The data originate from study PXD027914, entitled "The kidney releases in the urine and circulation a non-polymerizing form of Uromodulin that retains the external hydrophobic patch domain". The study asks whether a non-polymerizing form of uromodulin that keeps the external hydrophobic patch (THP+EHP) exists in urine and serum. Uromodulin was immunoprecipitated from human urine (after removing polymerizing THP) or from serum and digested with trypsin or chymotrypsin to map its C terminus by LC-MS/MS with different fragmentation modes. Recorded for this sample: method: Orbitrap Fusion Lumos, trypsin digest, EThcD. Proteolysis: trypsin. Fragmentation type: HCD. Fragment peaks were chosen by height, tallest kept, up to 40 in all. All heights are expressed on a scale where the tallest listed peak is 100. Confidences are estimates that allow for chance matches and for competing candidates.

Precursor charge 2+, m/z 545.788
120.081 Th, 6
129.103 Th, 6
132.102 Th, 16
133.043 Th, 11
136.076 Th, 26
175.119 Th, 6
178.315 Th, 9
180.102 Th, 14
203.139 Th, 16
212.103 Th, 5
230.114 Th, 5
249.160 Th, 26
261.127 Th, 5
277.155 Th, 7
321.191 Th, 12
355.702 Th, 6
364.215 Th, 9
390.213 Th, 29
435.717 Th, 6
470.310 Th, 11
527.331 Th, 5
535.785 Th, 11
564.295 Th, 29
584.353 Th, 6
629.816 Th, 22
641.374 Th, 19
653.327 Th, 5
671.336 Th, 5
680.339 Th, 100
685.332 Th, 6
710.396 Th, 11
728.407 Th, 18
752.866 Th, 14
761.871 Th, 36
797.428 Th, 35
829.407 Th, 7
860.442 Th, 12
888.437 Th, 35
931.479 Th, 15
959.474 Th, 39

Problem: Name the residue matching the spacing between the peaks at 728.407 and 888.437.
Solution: The gap amounts to 160.030; the matching residue is cysteine (C) with carbamidomethylation at residue mass 160.031.

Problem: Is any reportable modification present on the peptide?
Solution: Yes. Modification(s): carbamidomethylation on C9.

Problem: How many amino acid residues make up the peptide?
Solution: It has 11 residues.

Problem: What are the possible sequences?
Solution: RISIGGGSC[+57.0215]AI
Certainty: near certain, 99%
Close rivals: -

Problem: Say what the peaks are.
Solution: 132.10 y_1; 133.04 Imm-C(cam); 203.14 y_2; 321.19 b_7 2+; 355.70 b_8-H2O 2+; 435.72 b_9-H2O 2+; 470.31 b_4; 527.33 b_5; 584.35 b_6; 641.37 b_7; 710.40 b_8-H2O; 728.41 b_8; 860.44 a_9; 888.44 b_9; 931.48 a_10; 959.47 b_10

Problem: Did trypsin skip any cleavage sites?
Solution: 1 in total, after R1.

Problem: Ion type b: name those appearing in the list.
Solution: b4, b5, b6, b7, b8, b9 and b10.